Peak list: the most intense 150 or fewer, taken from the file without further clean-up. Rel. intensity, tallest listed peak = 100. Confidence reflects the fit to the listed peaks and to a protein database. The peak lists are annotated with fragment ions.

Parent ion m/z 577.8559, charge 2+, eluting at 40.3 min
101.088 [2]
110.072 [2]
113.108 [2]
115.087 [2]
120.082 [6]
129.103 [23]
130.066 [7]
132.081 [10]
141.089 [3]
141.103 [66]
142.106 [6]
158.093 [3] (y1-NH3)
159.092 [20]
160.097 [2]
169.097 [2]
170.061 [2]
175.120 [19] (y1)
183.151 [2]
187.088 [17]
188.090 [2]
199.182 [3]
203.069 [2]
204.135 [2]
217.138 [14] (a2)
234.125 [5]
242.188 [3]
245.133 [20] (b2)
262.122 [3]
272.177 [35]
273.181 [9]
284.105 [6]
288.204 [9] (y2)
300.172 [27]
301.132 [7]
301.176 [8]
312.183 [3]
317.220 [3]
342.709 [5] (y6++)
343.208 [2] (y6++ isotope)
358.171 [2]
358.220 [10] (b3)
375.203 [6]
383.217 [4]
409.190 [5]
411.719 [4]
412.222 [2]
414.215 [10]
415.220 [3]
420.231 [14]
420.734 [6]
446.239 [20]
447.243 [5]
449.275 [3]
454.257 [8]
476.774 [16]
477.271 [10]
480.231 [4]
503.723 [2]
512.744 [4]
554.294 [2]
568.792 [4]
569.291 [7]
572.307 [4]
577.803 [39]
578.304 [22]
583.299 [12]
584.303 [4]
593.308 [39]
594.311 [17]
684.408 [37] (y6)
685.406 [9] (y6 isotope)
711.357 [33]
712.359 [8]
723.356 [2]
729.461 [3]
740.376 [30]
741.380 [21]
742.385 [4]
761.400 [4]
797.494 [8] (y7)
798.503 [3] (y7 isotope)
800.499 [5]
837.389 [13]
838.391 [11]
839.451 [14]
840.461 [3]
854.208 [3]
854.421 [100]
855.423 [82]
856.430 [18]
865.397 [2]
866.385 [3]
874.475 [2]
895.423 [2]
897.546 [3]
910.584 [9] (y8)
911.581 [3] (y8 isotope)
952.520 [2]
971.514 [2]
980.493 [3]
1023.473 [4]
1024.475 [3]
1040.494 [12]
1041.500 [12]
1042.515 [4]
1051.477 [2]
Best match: MLIIPAIDLR
Estimated probability: 99%
PTMs: none | Monoisotopic mass: 1153.6893 Da | Error: +6.9 ppm | Intensity explained: 13% | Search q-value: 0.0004 | Order taken from the database: M1-L2, P5-D8
Apparently also in the isolation window: LWNFFAAER, 2+, precursor 577.30. Ions: b2 300.172, y3 375.203, b3 414.215, y4 446.239, y5 593.308, y6 740.376, y7 854.421

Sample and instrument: Recorded for this sample: material: cells; genotype: wild type; treatment: electron donor: methanol; dose: 20 mM; medium: sulfate basal medium with cobalt and vitamin B12; time: mid-exponential phase. The peptides come from proteins digested with trypsin. The measurements used Orbitrap Exploris 480 as the mass spectrometer and HCD for fragmentation.